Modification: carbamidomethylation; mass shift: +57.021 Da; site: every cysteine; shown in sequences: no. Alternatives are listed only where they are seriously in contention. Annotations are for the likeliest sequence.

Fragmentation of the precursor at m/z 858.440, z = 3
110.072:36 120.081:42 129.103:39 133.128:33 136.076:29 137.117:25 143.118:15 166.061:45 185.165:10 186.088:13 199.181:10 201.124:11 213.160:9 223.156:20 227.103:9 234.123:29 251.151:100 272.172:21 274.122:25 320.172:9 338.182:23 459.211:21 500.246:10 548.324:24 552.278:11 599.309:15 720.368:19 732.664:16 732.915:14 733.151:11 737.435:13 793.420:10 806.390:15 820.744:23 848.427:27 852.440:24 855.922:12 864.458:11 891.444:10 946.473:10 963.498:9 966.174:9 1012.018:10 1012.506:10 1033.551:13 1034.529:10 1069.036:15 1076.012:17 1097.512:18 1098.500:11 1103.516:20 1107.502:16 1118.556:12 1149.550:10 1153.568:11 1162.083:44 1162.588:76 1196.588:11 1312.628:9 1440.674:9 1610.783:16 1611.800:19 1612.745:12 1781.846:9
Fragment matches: y2 +PR at 272.172, y4 +YI at 548.324, y6 +GD at 720.368, y7 +Q at 848.427, y9 +GK at 1033.551, y12 +EDY at 1440.674, y14 +GL at 1610.783, y19 2+ at 1069.036, y21 2+ +SV at 1162.083, y22 3+ +H at 820.744, b2 +IH at 251.151, b3 +S at 338.182, b5 +VD at 552.278, b7 +LQ at 793.420, b8 +A at 864.458, y17-NH3 2+ at 946.473, y21-NH3 2+ at 1153.568, b3-H2O at 320.172, a2 at 223.156, precursor-H2O 3+ at 852.440, internal QG at 186.088, Imm-H at 110.072, Imm-Y at 136.076, y21 2+ 13C at 1162.588, y14 13C at 1611.800
Rank 1: IHSVDLQAVGLEDYGKQGDYIPR (firm)
Mods: none | Molecular formula: C114H177N31O37 | Monoisotopic mass: 2572.2922 Da | Share of listed intensity explained: 49% | Bond coverage: 14 of 22 | Protein: Acyl-CoA dehydrogenase family member 10 (ACAD10, Q6JQN1) | Taxon: Homo sapiens | Observed mass: 2572.298 Da

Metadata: The sample is from Homo sapiens. Conditions of this sample: extract: whole proteome; method: triplex SILAC (light/medium/heavy), basic reversed-phase fractionation, Q Exactive; silac mix: light DMSO, medium lenalidomide 1 uM, heavy lenalidomide 10 uM; fraction: 10. Enzyme used for proteolysis: trypsin. Acquired with HCD fragmentation.